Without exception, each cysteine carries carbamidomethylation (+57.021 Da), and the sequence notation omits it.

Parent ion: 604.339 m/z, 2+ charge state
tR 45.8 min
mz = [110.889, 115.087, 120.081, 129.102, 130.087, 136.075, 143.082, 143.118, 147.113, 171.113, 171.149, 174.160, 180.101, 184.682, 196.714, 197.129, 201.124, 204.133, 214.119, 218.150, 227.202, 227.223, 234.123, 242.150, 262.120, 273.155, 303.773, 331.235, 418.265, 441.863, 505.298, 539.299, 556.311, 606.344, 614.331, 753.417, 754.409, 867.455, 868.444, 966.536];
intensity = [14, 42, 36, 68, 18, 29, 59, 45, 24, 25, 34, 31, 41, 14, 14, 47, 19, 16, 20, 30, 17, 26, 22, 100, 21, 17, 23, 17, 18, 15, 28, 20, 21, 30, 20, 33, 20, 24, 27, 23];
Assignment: AAVVNFTSSLAK, high
PTMs: none | Theoretical neutral mass: 1206.6608 Da | Backbone bonds with an ion: 10 of 11 | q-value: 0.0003
Fragment matches:
m/z 147.113: y1
m/z 218.150: y2
m/z 331.235: y3
m/z 418.265: y4
m/z 505.298: y5
m/z 606.344: y6
m/z 753.417: y7
m/z 867.455: y8
m/z 966.536: y9
m/z 143.082: b2
m/z 242.150: b3
m/z 129.102: y1-H2O
m/z 130.087: y1-NH3
m/z 201.124: y2-NH3
m/z 115.087: a2
m/z 143.118: int AV-CO
m/z 171.113: int AV
m/z 214.119: int VN
m/z 234.123: int NF-CO
m/z 262.120: int NF
m/z 120.081: immonium F

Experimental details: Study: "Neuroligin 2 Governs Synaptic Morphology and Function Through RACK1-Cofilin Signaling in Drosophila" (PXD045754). Organism(s): Drosophila melanogaster. The study asks how Drosophila Neuroligin 2 (DNlg2) controls F-actin assembly at the neuromuscular junction. Mass spectrometry was used to find DNlg2-interacting proteins. One experiment used GFP-Trap pull-down of EGFP-tagged DNlg2 against a GFP-only control. The other used GST pull-downs of the extracellular and intracellular DNlg2 fragments incubated with adult fly head lysate. Conditions of this sample: extract: affinity pull-down. Proteolytic enzyme: trypsin. Acquisition: HCD on Q Exactive.